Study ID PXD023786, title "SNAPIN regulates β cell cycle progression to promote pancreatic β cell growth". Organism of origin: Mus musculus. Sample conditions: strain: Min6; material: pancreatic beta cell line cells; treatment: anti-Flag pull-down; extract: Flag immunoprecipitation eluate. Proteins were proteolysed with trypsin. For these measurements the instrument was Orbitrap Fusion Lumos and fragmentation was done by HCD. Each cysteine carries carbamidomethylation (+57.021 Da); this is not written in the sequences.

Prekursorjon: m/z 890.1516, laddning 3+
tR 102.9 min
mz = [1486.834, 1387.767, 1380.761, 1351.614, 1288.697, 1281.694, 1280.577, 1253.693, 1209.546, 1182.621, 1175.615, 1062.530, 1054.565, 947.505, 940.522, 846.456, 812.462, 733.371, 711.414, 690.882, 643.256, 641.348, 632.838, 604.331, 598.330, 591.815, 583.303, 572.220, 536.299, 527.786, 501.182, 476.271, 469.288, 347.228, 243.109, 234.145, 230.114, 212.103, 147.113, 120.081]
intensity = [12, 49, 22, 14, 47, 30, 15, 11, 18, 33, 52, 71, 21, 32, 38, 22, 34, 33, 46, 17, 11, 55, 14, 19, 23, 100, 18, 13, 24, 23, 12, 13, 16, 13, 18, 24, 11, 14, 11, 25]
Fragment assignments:
y1 +K: 147.113
y2 +S: 234.145
y3 +I: 347.228
y4 +E: 476.271
y5 +Q: 604.331
y6 +E: 733.371
y7 +L: 846.456
y8 +T: 947.505
y9 +D: 1062.530
y10 +L: 1175.615
y11 +L: 1288.697
y12 +V: 1387.767
y13 +V: 1486.834
b4: 469.288
b5 +E: 598.330
b6 +L: 711.414
b7 +T: 812.462
b8 +Q: 940.522
b9 +N: 1054.565
b9++: 527.786
b10 +Q: 1182.621
b10++: 591.815
b11 +V: 1281.694
b11++: 641.348
b12 +V: 1380.761
b12++: 690.882
b10-NH3++: 583.303
b11-NH3++: 632.838
a11: 1253.693
internal TQ-H2O: 212.103
internal TQ: 230.114
internal QN: 243.109
Candidates: {"RALQELTQNQVVLLDTLEQEISK": "99%"}
Formula: C115H198N32O40
Calculated mass: 2667.4443 Da
Mass error: -4.2 ppm
Intensity explained: 88%
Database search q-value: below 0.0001
Protein: Biogenesis of lysosome-related organelles complex 1 subunit 6 (Bloc1s6, Q9R0C0)
Protein's organism: Mus musculus
Neutral mass: 2667.433 Da
Residues whose order the peaks leave open: R1-Q4